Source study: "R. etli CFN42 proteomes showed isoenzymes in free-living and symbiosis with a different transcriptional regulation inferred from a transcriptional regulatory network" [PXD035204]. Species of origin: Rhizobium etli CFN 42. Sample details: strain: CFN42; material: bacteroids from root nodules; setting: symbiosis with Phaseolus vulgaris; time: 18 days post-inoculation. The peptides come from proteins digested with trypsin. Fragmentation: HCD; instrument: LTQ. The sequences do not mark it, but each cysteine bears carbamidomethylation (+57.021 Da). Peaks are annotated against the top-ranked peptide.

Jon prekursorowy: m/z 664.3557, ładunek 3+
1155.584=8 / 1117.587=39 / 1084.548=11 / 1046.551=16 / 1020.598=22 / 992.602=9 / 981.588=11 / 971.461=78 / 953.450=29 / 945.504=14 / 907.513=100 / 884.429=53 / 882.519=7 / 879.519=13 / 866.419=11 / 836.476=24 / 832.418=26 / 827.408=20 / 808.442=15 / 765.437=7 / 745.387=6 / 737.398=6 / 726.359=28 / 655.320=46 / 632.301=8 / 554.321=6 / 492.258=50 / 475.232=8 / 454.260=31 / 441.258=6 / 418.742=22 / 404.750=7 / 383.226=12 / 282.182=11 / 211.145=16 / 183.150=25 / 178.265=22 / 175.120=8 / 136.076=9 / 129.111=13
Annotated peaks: 175.12 -> y1 +R, 492.26 -> y4 +PYG, 655.32 -> y5 +Y, 726.36 -> y6 +A, 827.41 -> y7 +T, 884.43 -> y8 +G, 971.46 -> y9 +S, 1084.55 -> y10 +I, 1155.58 -> y11 +A, 441.26 -> b4, 765.44 -> b7 +PNL, 383.23 -> b7++, 836.48 -> b8 +A, 418.74 -> b8++, 907.51 -> b9 +A, 454.26 -> b9++, 1020.60 -> b10 +I, 554.32 -> b11++ +S, 475.23 -> y4-NH3, 866.42 -> y8-H2O, 953.45 -> y9-H2O, 879.52 -> a9, 992.60 -> a10, 136.08 -> Imm-Y
Sequence: VGQRPNLAAISGTAYPYGR
Probability correct: 99%
Modified residues: none; Elemental formula: C88H139N27O26; From protein: Cyclic di-GMP-binding protein (celB, Q2K9Z0); Organism: Rhizobium etli; Order not fixed by the main ion series: V1-R4, P5-L7, P16-G18